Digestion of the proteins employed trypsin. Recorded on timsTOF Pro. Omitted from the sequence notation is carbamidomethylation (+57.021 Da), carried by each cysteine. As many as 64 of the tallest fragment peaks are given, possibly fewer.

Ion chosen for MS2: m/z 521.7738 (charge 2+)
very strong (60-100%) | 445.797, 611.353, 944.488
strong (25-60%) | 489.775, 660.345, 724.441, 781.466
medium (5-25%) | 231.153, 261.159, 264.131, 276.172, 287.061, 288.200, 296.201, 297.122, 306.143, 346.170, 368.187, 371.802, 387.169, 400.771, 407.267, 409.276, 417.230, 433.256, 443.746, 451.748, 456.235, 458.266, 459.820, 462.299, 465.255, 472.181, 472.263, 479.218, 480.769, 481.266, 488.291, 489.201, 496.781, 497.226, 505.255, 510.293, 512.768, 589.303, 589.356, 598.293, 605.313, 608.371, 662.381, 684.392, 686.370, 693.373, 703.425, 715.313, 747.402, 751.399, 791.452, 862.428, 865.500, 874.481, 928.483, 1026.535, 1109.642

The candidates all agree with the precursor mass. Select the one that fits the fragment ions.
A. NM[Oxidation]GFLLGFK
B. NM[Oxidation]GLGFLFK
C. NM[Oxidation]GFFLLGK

B (NM[Oxidation]GLGFLFK).

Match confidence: 0.99
Marked peaks: y2-H2O (276.17), y3 (407.27), y8-NH3++ (456.24), b5-NH3 (472.18), precursor-CH4SO++ (489.78), precursor-H2O++ (512.77), y5 (611.35), y6 (724.44), y7 (781.47), y8 (928.48)